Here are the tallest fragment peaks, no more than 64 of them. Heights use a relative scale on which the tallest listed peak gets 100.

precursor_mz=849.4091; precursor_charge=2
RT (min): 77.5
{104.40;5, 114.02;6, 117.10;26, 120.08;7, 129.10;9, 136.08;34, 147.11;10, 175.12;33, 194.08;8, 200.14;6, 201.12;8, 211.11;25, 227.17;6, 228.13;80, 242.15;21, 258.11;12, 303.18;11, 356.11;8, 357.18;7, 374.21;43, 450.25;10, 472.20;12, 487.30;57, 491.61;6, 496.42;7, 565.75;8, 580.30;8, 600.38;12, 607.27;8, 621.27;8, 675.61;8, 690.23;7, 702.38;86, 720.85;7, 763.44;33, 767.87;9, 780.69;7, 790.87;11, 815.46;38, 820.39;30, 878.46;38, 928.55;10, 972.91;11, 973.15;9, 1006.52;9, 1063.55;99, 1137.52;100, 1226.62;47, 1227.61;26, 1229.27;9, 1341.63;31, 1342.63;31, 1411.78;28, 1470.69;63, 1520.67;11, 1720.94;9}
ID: VQEDYGQDYILAQR
Conf.: high, 99%
Other possibilities: none
Error: -1.2 ppm
Matched intensity: 55%
Bond coverage: 12 of 13
From protein: 17-beta-hydroxysteroid dehydrogenase type 2 (HSD17B2, P37059)
Location: 291-304
Species: Homo sapiens
Observed mass: 1696.804 Da
Annotated peaks:
* 136.08 = Imm-Y
* 175.12 = y1
* 200.14 = a2
* 211.11 = b2-NH3
* 227.17 = int. IL
* 228.13 = b2
* 258.11 = int. QE
* 303.18 = y2
* 357.18 = b3
* 374.21 = y3
* 472.20 = b4
* 487.30 = y4
* 600.38 = y5
* 763.44 = y6
* 790.87 = y13-H2O++
* 878.46 = y7
* 1006.52 = y8
* 1063.55 = y9
* 1226.62 = y10
* 1341.63 = y11
* 1342.63 = y11 13C
* 1470.69 = y12

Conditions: The sample under study is from Homo sapiens. Sample conditions: method: Q Exactive, LC-MS/MS. Fragment ions were generated by HCD.